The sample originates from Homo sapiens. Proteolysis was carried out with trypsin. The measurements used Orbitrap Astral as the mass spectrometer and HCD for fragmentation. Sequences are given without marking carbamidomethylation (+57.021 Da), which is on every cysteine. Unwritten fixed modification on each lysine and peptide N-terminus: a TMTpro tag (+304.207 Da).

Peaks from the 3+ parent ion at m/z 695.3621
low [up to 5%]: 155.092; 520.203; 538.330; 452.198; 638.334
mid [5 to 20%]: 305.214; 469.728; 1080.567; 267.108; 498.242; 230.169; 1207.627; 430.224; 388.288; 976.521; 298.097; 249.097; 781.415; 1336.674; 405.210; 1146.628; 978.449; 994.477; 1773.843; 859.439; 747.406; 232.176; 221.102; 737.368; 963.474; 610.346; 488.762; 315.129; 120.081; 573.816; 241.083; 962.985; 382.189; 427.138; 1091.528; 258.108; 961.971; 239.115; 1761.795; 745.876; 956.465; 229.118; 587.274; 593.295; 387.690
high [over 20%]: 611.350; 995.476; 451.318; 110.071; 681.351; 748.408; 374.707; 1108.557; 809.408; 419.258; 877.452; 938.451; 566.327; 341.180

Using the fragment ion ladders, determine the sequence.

The neutral mass calculated from the precursor m/z 695.3621 and charge 3+ is 2083.064 Da.

Beginning at water plus a proton (19.018), read the y ions from the C-terminus:
y1 451.318: +432.300 = K(+304.21)
y2 611.350: +160.032 = C(+57.02)
y3 748.408: +137.058 = H
y4 877.452: +129.044 = E
y5 976.521: +99.069 = V
y7 1146.628: +170.107 = maybe A + V, or G + L/I; order not shown
Last y -> MH+ (whole peptide): 937.44 = residues not identified by this step

b series, N-terminal end first, starting from the mass of a proton (1.007):
b1 419.258: +418.251 = N with the terminal +304.21
b2 566.327: +147.069 = F
b3 681.351: +115.024 = D
b4 809.408: +128.057 = Q
b5 938.451: +129.043 = E
b6 995.476: +57.025 = G
b7 1108.557: +113.081 = L/I
b8 1207.627: +99.070 = V
b9 1336.674: +129.047 = E
From the final b ion to the full peptide (MH+, water subtracted): 729.39 = residues not identified by this step

Match = NFDQEGLVEHCK, mass (calc.) = 2083.065 Da. Caveat: nothing in these steps tells L from I.

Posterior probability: 0.99
What each peak is:
y1: 451.318
y2: 611.350
y3: 748.408
y3 2+: 374.707
y4: 877.452
y5: 976.521
y5 2+: 488.762
y7: 1146.628
y7 2+: 573.816
y8 2+: 638.334
b1: 419.258
b2: 566.327
b3: 681.351
b4: 809.408
b5: 938.451
b6: 995.476
b7: 1108.557
b8: 1207.627
b9: 1336.674
b10 2+: 737.368
y4-H2O: 859.439
y4-H2O 2+: 430.224
b6-NH3: 978.449
b7-NH3: 1091.528
a2: 538.330
a4: 781.415
a7: 1080.567
int. VE: 229.118
int. EH-CO: 239.115
int. EH-H2O: 249.097
int. QE: 258.108
int. EH: 267.108
int. HC: 298.097
int. QEG: 315.129
int. EHC: 427.138
int. FDQE: 520.203
immonium H: 110.071
immonium F: 120.081
tag ion: 305.214